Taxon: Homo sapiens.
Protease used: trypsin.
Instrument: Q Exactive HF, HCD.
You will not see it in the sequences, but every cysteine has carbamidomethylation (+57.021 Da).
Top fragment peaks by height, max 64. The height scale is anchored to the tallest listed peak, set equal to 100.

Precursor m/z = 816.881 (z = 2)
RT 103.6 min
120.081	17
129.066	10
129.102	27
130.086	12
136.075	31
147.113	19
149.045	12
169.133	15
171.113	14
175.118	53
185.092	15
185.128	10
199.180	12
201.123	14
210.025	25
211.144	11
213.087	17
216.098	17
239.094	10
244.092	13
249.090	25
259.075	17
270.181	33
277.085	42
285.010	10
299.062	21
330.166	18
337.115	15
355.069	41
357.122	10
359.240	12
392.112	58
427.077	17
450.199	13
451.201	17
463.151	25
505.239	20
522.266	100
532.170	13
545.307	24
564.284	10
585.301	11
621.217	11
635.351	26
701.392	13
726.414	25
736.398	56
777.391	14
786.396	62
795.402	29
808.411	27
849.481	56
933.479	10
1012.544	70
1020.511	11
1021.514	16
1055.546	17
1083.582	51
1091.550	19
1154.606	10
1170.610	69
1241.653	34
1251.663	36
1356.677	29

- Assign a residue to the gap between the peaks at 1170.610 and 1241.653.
  The interval measures 71.043 and matches alanine (A), residue mass 71.037.

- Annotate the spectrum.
  175.118 y1 +R; 522.266 y4 +PSY; 635.351 y5 +L; 736.398 y6 +T; 849.481 y7 +L; 1012.544 y8 +Y; 1083.582 y9 +A; 1170.610 y10 +S; 1241.653 y11 +A; 1356.677 y12 +D; 277.085 b2 +M(+15.99)E; 392.112 b3 +D; 463.151 b4 +A; 621.217 b6 +SA; 505.239 y4-NH3; 213.087 b2-CH4SO; 259.075 b2-H2O; 532.170 b5-H2O; 249.090 a2; 185.092 int PS; 211.144 int LP; 136.075 imm(Y)

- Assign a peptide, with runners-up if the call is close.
  M(+15.99)EDASAYLTLPSYR (confident)

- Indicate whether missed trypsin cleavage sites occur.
  Missed cleavages: none.